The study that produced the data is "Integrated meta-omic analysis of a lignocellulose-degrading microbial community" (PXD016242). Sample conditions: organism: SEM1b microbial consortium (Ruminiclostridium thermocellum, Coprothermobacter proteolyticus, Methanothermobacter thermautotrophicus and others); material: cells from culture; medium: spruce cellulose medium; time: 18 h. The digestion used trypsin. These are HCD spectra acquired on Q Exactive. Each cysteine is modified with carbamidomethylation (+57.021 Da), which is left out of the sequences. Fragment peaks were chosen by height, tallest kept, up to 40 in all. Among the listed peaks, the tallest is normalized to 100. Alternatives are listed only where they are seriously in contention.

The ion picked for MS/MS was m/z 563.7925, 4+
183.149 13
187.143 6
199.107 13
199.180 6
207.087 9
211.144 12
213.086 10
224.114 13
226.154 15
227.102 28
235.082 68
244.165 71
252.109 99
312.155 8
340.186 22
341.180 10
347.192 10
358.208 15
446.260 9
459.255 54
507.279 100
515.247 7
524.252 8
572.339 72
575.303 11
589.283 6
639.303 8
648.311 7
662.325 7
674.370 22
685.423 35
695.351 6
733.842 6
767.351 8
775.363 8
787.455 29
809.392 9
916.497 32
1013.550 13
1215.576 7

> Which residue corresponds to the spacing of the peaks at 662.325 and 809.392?
The spacing comes out at 147.067. That corresponds to phenylalanine (F), residue mass 147.068.

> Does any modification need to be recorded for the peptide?
Modifications to report: none.

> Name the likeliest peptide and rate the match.
NHPDVVFHTFTNGTLLTNPK
ID confidence: 99%
Other contenders: nothing close

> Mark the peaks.
internal PD = 213.086 | a2 = 224.114 | y2-H2O = 226.154 | b2-NH3 = 235.082 | y2 = 244.165 | b2 = 252.109 | internal PDV = 312.155 | y3-NH3 = 341.180 | y3 = 358.208 | y4 = 459.255 | b9-H2O^2+ = 515.247 | b9^2+ = 524.252 | y5 = 572.339 | b11-H2O^2+ = 639.303 | b11^2+ = 648.311 | b6 = 662.325 | y6 = 685.423 | internal PDVVFH = 695.351 | b13^2+ = 733.842 | b14-H2O^2+ = 775.363 | b7 = 809.392